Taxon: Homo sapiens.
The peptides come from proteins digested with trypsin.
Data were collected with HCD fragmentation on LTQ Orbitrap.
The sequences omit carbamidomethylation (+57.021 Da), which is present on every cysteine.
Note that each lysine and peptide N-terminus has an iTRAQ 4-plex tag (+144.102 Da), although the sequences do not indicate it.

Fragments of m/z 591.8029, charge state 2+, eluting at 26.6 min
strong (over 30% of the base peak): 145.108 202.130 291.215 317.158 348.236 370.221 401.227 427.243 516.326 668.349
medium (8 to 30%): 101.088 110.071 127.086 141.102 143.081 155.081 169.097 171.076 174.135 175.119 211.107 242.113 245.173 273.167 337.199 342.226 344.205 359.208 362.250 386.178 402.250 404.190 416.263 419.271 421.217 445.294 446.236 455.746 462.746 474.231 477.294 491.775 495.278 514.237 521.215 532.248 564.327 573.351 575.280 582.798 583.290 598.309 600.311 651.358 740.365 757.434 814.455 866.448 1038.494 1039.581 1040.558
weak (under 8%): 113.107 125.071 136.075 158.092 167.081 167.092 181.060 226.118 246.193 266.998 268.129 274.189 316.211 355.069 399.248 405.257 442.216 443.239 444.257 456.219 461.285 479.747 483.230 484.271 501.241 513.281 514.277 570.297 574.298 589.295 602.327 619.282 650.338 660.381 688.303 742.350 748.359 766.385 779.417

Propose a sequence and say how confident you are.
GDSQSSWK
Probability: 0.99

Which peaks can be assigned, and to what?
y1	291.22
b2	317.16
tag ion	145.11
b1	202.13
y2	477.29
y4	651.36
y3	564.33
a1	174.14
b4	532.25
precursor-H2O++	582.80
precursor-NH3++	583.29
y6	866.45
b4-H2O	514.24
b3-H2O	386.18
b3	404.19
b5	619.28
y5	779.42
y1-NH3	274.19
b6-H2O	688.30

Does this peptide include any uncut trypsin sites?
Count: 0.

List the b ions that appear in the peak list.
b1, b2, b3, b4 and b5.